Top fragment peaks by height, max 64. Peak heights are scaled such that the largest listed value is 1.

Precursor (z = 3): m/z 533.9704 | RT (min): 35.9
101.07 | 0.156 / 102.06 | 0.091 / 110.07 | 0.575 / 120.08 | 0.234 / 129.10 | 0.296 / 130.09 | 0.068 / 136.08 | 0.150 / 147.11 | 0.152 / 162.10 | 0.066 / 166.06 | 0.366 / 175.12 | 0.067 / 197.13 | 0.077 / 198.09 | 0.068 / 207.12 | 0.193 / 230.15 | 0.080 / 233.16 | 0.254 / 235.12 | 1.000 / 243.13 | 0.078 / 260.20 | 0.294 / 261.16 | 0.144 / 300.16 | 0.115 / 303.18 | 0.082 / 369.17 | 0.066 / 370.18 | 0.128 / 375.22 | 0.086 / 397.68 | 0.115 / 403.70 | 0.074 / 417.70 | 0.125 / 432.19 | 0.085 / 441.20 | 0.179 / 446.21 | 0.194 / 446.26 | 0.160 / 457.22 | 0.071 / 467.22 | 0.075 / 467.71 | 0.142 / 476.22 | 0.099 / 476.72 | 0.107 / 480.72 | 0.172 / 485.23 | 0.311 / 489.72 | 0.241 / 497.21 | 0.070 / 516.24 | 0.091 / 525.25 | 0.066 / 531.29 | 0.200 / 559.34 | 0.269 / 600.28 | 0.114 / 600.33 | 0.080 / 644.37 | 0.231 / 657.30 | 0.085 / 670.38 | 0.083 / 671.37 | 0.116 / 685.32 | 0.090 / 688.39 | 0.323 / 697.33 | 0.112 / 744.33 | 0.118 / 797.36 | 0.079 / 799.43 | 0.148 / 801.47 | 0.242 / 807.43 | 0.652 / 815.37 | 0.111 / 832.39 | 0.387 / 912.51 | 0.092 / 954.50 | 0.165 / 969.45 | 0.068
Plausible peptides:
- TKLQEAQLELADIK - 99%
Molecular formula: C70H122N18O24 | Calculated mass: 1598.8879 Da | Precursor mass error: +0.9 ppm | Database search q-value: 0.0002 | Protein: Protein phosphatase 1 regulatory subunit 12B (PPP1R12B, O60237) | Protein's organism: Homo sapiens | Residues the ladder does not order: T1-K2, L3-E5
Ions assigned: y1 147.11, y2 260.20, y3 375.22, y4 446.26, y5 559.34, y6 688.39, y7 801.47, b2 230.15, b5 600.33, b6 671.37, b7 799.43, b8 912.51, y1-H2O 129.10, y1-NH3 130.09, y6-H2O 670.38, Q immonium 101.07, E immonium 102.06

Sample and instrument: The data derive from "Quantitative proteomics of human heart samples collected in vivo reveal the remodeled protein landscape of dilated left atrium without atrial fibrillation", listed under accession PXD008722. The biological source of the sample is Homo sapiens. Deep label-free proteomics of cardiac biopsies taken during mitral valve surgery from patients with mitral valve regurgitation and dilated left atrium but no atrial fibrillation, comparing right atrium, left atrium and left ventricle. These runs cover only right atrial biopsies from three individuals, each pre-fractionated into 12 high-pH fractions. Digested with trypsin. Instrument = Q Exactive; fragmentation = HCD.